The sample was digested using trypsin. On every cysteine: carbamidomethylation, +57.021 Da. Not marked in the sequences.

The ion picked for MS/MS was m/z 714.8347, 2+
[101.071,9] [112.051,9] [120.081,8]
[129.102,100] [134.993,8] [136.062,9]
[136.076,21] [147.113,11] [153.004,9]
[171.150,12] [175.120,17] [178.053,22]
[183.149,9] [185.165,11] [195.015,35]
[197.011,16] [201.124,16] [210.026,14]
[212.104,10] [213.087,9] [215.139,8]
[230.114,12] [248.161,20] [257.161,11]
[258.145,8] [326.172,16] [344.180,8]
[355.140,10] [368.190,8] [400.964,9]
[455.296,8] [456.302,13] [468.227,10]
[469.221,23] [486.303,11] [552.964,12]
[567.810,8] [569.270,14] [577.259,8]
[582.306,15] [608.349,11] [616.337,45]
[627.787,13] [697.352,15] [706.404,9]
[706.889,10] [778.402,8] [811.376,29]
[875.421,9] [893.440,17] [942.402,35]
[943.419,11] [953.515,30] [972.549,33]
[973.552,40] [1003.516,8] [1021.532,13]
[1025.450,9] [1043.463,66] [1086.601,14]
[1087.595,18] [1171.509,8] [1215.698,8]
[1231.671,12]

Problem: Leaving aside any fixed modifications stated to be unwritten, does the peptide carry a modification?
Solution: Nope.

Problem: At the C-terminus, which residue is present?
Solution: Arginine [R].

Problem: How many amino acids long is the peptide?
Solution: It contains 12 residues.

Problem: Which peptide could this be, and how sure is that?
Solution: VGTQTMNDIMYR
Certainty: secure, 99%

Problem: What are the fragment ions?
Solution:
y1 175.120
y3 469.221
y4 582.306
y6 811.376
y7 942.402
y8 1043.463
y9 1171.509
b3 258.145
y8-H2O 1025.450
y9-H2O++ 577.259
y10-H2O++ 627.787
b4-H2O 368.190
b9-NH3 943.419
a2 129.102
immonium Q 101.071
immonium Y 136.076
Likely co-fragmented peptide: VVPIKDELYTPR, charge 2, m/z 715.41; its peaks: y6 778.402, y7 893.440, y8 1021.532, y10 1231.671